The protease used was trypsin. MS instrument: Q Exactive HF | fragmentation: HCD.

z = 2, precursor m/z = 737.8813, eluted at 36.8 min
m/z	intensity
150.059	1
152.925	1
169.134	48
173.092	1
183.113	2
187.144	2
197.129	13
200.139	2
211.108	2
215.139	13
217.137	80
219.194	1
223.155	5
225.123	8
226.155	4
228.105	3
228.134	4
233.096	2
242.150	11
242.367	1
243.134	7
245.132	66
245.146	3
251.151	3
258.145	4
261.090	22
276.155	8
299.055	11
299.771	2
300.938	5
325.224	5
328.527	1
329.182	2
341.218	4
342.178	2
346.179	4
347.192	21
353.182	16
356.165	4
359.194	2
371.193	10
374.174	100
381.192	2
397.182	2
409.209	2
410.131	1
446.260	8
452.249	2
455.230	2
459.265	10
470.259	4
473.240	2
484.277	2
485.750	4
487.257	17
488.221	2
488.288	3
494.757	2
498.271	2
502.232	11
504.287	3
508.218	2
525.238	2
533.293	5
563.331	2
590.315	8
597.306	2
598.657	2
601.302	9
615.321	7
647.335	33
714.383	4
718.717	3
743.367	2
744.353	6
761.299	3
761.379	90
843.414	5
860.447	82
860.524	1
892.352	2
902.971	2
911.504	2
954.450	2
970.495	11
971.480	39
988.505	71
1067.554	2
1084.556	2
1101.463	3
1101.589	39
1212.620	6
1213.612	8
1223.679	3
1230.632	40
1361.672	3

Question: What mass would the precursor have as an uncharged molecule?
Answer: By the relation M = (m/z − 1.00728) × 2, M is 1473.748 Da.

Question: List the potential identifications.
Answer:
1) LMEIQVNGGSVAEK (almost certain)

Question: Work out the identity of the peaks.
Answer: 276.16 -> y2, 347.19 -> y3, 446.26 -> y4, 533.29 -> y5, 590.32 -> y6, 647.34 -> y7, 761.38 -> y8, 381.19 -> y8^2+, 860.45 -> y9, 988.51 -> y10, 494.76 -> y10^2+, 1101.59 -> y11, 1230.63 -> y12, 1361.67 -> y13, 245.13 -> b2, 374.17 -> b3, 487.26 -> b4, 615.32 -> b5, 714.38 -> b6, 258.15 -> y2-H2O, 329.18 -> y3-H2O, 743.37 -> y8-H2O, 744.35 -> y8-NH3, 843.41 -> y9-NH3, 970.50 -> y10-H2O, 971.48 -> y10-NH3, 485.75 -> y10-H2O^2+, 1084.56 -> y11-NH3, 1212.62 -> y12-H2O, 1213.61 -> y12-NH3, 356.17 -> b3-H2O, 597.31 -> b5-H2O, 217.14 -> a2, 346.18 -> a3, 459.27 -> a4, 200.14 -> int(QV-CO), 215.14 -> int(EI-CO), 225.12 -> int(EI-H2O), 228.13 -> int(QV), 233.10 -> int(ME-CO), 242.15 -> int(IQ), 243.13 -> int(EI), 261.09 -> int(ME), 341.22 -> int(IQV), 342.18 -> int(QVN), 353.18 -> int(EIQ-H2O), 371.19 -> int(EIQ), 470.26 -> int(EIQV), 502.23 -> int(MEIQ)

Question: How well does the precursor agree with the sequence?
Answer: The calculated m/z equals 737.8821; accordingly, the error equals -1.1 ppm.

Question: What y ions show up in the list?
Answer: y2, y3, y4, y5, y6, y7, y8, y9, y10, y11, y12 and y13.